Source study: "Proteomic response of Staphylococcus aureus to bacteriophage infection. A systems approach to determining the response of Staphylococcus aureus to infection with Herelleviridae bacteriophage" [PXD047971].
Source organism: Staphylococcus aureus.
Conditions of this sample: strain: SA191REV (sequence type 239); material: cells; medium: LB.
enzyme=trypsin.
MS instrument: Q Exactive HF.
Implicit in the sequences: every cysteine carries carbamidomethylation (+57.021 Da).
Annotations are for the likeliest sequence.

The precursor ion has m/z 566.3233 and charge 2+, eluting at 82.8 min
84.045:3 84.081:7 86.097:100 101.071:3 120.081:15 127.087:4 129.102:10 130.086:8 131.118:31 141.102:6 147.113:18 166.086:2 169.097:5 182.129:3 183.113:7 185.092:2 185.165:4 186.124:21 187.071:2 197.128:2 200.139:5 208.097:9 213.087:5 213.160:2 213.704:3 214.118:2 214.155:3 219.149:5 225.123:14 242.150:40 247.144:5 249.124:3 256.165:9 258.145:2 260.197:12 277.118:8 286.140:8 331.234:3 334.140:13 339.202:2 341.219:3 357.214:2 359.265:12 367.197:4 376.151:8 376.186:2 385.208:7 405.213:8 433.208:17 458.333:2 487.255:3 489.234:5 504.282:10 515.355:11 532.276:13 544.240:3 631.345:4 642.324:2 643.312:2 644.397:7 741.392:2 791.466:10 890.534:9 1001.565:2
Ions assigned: 84.081 = immonium K-NH3; 86.097 = immonium L/I; 129.102 = y_1-H2O; 130.086 = y_1-NH3; 147.113 = y_1; 186.124 = a_2; 214.118 = b_2; 260.197 = y_2; 331.234 = y_3; 376.151 = int PDY; 489.234 = int PDYL
First choice: NVPDYLVALK
Confidence: probable
Alternative assignments: none
Chemical formula: C53H86N12O15; Calculated monoisotopic mass: 1130.6336 Da; Precursor error: -1.3 ppm; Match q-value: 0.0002; Order not fixed by the main ion series: N1-V2, P3-V7
Probable second peptide in the scan: IQVFEGVVIK, 2+, precursor 566.34. Ions: 242.150 = b_2; 341.219 = b_3; 359.265 = y_3; 458.333 = y_4; 515.355 = y_5; 644.397 = y_6; 791.466 = y_7; 890.534 = y_8